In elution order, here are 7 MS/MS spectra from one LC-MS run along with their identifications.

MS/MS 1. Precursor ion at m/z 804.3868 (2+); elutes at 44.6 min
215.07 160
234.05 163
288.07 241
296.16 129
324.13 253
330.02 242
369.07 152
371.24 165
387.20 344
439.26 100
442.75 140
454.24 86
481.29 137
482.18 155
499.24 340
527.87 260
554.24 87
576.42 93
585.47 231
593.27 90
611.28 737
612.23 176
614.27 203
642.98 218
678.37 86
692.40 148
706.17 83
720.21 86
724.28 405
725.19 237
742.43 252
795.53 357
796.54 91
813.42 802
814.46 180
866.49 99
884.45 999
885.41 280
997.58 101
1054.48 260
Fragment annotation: 234.05 -> y2 +SK, 371.24 -> y3 +H, 499.24 -> y4 +Q, 614.27 -> y5 +D, 742.43 -> y6 +Q, 813.42 -> y7 +A, 884.45 -> y8 +A, 442.75 -> y8++, 997.58 -> y9 +L, 1054.48 -> y10 +G, 527.87 -> y10++, 585.47 -> y11++ +D, 642.98 -> y12++ +D, 692.40 -> y13++ +V, 324.13 -> b3 +[Gln->pyro-Glu]-QIV, 439.26 -> b4 +D, 554.24 -> b5 +D, 611.28 -> b6 +G, 724.28 -> b7 +L, 866.49 -> b9 +AA, 481.29 -> y4-H2O, 482.18 -> y4-NH3, 593.27 -> b6-H2O, 296.16 -> a3, 795.53 -> precursor-H2O++, 612.23 -> b6 isotope, 725.19 -> b7 isotope, 814.46 -> y7 isotope, 885.41 -> y8 isotope
Candidates:
- [Gln->pyro-Glu]-QIVDDGLAAQDQHSK, probability 99%
Elemental formula: C67H106N20O26
Calculated monoisotopic mass: 1606.7587 Da
Backbone bonds with an ion: 12 of 14
Residues the ladder does not order: Q1-I2, S14-K15

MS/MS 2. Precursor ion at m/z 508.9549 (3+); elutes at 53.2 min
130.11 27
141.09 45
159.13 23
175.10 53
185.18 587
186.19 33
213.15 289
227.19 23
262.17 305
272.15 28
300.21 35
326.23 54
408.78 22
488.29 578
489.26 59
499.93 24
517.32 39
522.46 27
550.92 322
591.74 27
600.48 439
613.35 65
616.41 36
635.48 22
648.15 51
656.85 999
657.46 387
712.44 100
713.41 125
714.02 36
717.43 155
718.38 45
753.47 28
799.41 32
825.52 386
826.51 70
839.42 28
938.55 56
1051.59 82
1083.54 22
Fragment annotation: 175.10 -> y1 +R, 262.17 -> y2 +S, 488.29 -> y4 +PE, 408.78 -> y7++ +GRD, 522.46 -> y9++ +NL, 550.92 -> y10++ +G, 600.48 -> y11++ +V, 656.85 -> y12++ +L, 713.41 -> y13++ +I, 213.15 -> b2 +VI, 326.23 -> b3 +L, 799.41 -> y7-NH3, 1083.54 -> y10-NH3, 185.18 -> a2, 489.26 -> y4 isotope
Candidates:
- VILVGNLGRDPESR, probability 99%
Elemental formula: C65H113N21O21
Calculated monoisotopic mass: 1523.8420 Da
Backbone bonds with an ion: 9 of 13
Residues the ladder does not order: N6-L7, G8-D10, P11-E12

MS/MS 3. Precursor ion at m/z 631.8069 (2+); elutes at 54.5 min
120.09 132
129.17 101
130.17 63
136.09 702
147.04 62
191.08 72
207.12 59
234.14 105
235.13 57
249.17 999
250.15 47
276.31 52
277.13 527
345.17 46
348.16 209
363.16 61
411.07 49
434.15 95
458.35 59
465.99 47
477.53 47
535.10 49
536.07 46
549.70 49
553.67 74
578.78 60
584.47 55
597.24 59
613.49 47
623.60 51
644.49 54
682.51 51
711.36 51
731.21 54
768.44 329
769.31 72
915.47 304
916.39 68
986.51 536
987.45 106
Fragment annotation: 147.04 -> y1 +K, 234.14 -> y2 +S, 363.16 -> y3 +E, 434.15 -> y4 +A, 597.24 -> y5 +Y, 711.36 -> y6 +N, 768.44 -> y7 +G, 915.47 -> y8 +F, 458.35 -> y8++, 986.51 -> y9 +A, 277.13 -> b2 +LY, 348.16 -> b3 +A, 129.17 -> y1-H2O, 345.17 -> y3-H2O, 249.17 -> a2, 120.09 -> immonium F, 136.09 -> immonium Y, 769.31 -> y7 isotope, 916.39 -> y8 isotope, 987.45 -> y9 isotope
Candidates:
- LYAFGNYAESK, probability 99%
Elemental formula: C59H83N13O18
Calculated monoisotopic mass: 1261.5979 Da
Backbone bonds with an ion: 9 of 10
Residues the ladder does not order: L1-Y2

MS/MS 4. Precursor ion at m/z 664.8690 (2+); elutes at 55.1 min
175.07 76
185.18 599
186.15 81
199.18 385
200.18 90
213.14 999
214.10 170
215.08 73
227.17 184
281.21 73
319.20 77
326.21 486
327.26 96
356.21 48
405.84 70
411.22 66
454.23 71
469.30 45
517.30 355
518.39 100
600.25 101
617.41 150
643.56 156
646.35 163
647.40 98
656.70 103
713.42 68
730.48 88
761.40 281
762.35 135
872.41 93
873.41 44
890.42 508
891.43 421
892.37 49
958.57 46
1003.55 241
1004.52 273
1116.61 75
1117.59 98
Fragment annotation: 319.20 -> y3 +TAK, 517.30 -> y5 +PT, 646.35 -> y6 +E, 761.40 -> y7 +D, 890.42 -> y8 +E, 1003.55 -> y9 +I, 1116.61 -> y10 +L, 213.14 -> b2 +VL, 326.21 -> b3 +L, 872.41 -> y8-H2O, 185.18 -> a2, 411.22 -> a4, 656.70 -> precursor-NH3++, 518.39 -> y5 isotope, 762.35 -> y7 isotope
Candidates:
- VLLIEDEPTTAK, probability 99%
Elemental formula: C59H101N13O21
Calculated monoisotopic mass: 1327.7235 Da
Backbone bonds with an ion: 7 of 11
Residues the ladder does not order: V1-L2, P8-T9, T10-K12

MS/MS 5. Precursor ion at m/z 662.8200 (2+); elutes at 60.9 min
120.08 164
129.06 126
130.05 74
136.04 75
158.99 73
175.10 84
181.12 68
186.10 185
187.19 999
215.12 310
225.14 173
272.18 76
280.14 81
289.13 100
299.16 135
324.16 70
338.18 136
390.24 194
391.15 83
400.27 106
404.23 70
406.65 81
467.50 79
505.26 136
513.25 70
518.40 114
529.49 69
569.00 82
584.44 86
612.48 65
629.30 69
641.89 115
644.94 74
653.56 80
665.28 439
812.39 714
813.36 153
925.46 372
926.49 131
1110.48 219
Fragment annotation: 175.10 -> y1 +R, 390.24 -> y4 +GSA, 505.26 -> y5 +D, 665.28 -> y6 +C[Carbamidomethyl], 812.39 -> y7 +F, 406.65 -> y7++, 925.46 -> y8 +L, 1110.48 -> y10 +GQ, 612.48 -> y11++ +L, 215.12 -> b2 +TL, 272.18 -> b3 +G, 400.27 -> b4 +Q, 513.25 -> b5 +L, 324.16 -> y6-H2O++, 518.40 -> y9-H2O++, 187.19 -> a2, 120.08 -> immonium F, 813.36 -> y7 isotope, 926.49 -> y8 isotope
Candidates:
- TLGQLFC[Carbamidomethyl]DGSAR, probability 99%
Elemental formula: C55H89N17O19S
Calculated monoisotopic mass: 1323.6241 Da
Backbone bonds with an ion: 9 of 11
Residues the ladder does not order: G9-A11

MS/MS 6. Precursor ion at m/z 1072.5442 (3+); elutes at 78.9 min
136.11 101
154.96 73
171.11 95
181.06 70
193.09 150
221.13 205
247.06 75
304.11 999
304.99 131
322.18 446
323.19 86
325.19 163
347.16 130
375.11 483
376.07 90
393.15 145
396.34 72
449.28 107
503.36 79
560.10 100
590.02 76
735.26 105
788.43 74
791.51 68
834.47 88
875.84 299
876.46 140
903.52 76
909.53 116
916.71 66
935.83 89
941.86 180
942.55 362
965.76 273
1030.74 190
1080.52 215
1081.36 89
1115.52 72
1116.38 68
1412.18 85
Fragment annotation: 449.28 -> y5, 735.26 -> y8 +SAQ, 834.47 -> y9 +V, 909.53 -> y18++, 1030.74 -> y20++ +IE, 1080.52 -> y21++ +V, 1115.52 -> y22++ +A, 875.84 -> y26+++, 1412.18 -> y28++ +PT, 941.86 -> y28+++, 221.13 -> b2 +GY, 322.18 -> b3 +T, 393.15 -> b4 +A, 304.11 -> b3-H2O, 375.11 -> b4-H2O, 193.09 -> a2, 965.76 -> y29+++ or y19-NH3++, 136.11 -> immonium Y, 376.07 -> b4-H2O isotope
Candidates:
- GYTAPTPVQAAVIEDDAQGRDLIVSAQTGSGK, probability 90%
Elemental formula: C137H223N39O50
Calculated monoisotopic mass: 3214.6106 Da
Backbone bonds with an ion: 11 of 31
Residues the ladder does not order: G1-Y2, P5-T6, P7-A10, I13-E14, D15-I23, S25-Q27, T28-K32

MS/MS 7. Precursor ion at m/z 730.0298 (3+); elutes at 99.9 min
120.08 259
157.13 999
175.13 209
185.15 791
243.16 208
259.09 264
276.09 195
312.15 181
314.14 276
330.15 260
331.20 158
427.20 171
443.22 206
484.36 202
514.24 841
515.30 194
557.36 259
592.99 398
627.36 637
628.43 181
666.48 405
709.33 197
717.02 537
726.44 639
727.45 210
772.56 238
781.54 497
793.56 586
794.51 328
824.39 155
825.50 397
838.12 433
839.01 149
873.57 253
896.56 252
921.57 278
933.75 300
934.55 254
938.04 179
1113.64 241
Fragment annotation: 175.13 -> y1 +R, 427.20 -> y3 +HD, 726.44 -> y6 +VIS, 825.50 -> y7 +V, 896.56 -> y8 +A, 1113.64 -> y10 +GC[Carbamidomethyl], 557.36 -> y10++, 592.99 -> y11++ +A, 666.48 -> y12++ +F, 717.02 -> y13++ +T, 873.57 -> y16++ +ALE, 938.04 -> y17++ +E, 185.15 -> b2 +AL, 443.22 -> b4 +EE, 709.33 -> y6-NH3, 157.13 -> a2 or y1-H2O, 314.14 -> b3 or y5++, 514.24 -> y4 or b5, 627.36 -> y5 or b6, 772.56 -> b15-H2O++ or y14-H2O++, 781.54 -> y14++ or b15++, 838.12 -> y15++ or b16++, 120.08 -> immonium F, 727.45 -> y6 isotope
Candidates:
- ALEEALETFAGC[Carbamidomethyl]AVVISHDR, probability 99%
Elemental formula: C94H150N26O32S
Calculated monoisotopic mass: 2187.0630 Da
Backbone bonds with an ion: 12 of 19
Residues the ladder does not order: A1-L2, A5-E7, G11-C12, V15-S17, H18-D19

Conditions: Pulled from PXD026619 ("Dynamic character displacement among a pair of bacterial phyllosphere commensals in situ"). Species listed for the study: Rhizobium sp. Leaf68 and Sphingomonas sp. Leaf257. For digestion, trypsin was used. Acquired on Orbitrap Fusion with HCD. Fragments were measured at unit resolution, so match them within 0.5 m/z.